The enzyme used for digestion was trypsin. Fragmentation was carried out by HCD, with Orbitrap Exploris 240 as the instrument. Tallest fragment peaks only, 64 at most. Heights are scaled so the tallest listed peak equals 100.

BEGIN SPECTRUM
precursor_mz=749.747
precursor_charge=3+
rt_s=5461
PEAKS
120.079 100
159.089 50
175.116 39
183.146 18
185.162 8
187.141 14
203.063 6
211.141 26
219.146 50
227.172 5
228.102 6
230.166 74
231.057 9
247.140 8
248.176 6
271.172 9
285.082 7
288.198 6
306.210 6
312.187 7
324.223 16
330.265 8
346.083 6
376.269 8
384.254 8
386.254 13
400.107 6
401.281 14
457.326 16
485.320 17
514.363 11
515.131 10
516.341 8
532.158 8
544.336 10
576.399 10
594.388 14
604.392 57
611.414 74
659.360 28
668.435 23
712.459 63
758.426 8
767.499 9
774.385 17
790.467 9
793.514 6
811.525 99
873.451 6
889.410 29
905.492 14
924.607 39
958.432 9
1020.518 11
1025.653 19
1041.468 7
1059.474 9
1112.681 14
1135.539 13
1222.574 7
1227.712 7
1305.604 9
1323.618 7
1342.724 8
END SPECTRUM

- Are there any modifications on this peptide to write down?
  Yes, it has a TMT 6/10/11-plex tag on K3.

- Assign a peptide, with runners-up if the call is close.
  1. FVK[+229.1629]WDDDSTIVTPIILR: 99%

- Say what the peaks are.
  120.079 (immonium F); 811.525 (y7); 611.414 (y5); 230.166 (cleaved tag); 712.459 (y6); 604.392 (b3); 159.089 (immonium W); 219.146 (a2); 175.116 (y1); 924.607 (y8); 659.360 (int(K[+229.1629]WD)); 211.141 (int(PI)); 1025.653 (y9); 183.146 (int(PI-CO)); 774.385 (int(K[+229.1629]WDD)); 457.326 (int(VK[+229.1629])); 324.223 (int(PII)); 594.388 (y5-NH3); 905.492 (b5); 401.281 (y3); 1112.681 (y10); 1135.539 (b7); 1020.518 (b6); 514.363 (y4); 576.399 (a3); 544.336 (int(K[+229.1629]W)); 231.057 (int(DD)); 1305.604 (b9-H2O); 271.172 (y2-NH3); 790.467 (b4); 384.254 (y3-NH3); 1342.724 (y12); 758.426 (int(VK[+229.1629]WD)); 516.341 (int(K[+229.1629]W-CO)); 247.140 (b2); 532.158 (int(WDDD)); 1323.618 (b9); 312.187 (int(TPI)); 1222.574 (b8); 1227.712 (y11); 306.210 (y5++); 346.083 (int(DDD)); 203.063 (int(DS)); 793.514 (y7-H2O); 288.198 (y2); 227.172 (int(II))

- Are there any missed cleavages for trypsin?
  Missed sites: 1, after K3.

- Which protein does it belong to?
  1-phosphatidylinositol 4,5-bisphosphate phosphodiesterase beta-1 (Plcb1, Q9Z1B3), residues 28 to 44.

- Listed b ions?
  b2, b3, b4, b5, b6, b7, b8 and b9.

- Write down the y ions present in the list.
  y1, y2, y3, y4, y5, y6, y7, y8, y9, y10, y11 and y12.